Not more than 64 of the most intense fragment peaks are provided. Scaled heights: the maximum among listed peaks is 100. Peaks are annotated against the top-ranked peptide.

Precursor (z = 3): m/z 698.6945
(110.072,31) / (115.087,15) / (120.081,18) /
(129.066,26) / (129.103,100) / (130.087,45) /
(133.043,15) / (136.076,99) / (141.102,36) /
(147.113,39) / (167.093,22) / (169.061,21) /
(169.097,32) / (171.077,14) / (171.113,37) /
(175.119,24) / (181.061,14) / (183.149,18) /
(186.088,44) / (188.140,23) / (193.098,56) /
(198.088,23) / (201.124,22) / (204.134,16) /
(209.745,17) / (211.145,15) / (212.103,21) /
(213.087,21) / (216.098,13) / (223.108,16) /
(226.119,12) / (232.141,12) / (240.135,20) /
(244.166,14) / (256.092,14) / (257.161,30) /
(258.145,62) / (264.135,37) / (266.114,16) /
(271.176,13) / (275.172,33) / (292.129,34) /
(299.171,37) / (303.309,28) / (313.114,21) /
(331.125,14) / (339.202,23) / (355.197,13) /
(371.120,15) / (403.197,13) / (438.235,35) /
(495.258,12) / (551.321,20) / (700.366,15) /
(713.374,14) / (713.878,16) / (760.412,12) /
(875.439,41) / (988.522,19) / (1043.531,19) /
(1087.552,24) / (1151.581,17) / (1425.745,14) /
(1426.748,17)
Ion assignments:
y1	147.113
y2	275.172
y3	438.235
y4	551.321
y8	1087.552
y11	1425.745
y11++	713.374
b2	171.113
b3	299.171
y1-H2O	129.103
y1-NH3	130.087
y2-H2O	257.161
y2-NH3	258.145
a3	271.176
int. QSD-H2O	313.114
int. QSD	331.125
int. PLQ	339.202
int. PLQH[+57.0215]QV	760.412
immonium H	110.072
immonium Y	136.076
y11++ isotope	713.878
y11 isotope	1426.748
Match: LGQSDPAPLQH[+57.0215]QVDIYQK, probability 35%
Neutral mass: 2093.062 Da

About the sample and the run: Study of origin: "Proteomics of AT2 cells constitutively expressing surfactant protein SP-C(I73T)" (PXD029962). The sample derives from Mus musculus. Sample conditions: strain: C57BL/6J; material: isolated lung alveolar type 2 cells; genotype: wild type (WT/CreERT). Enzyme: trypsin. The measurements used Q Exactive HF as the mass spectrometer and HCD for fragmentation.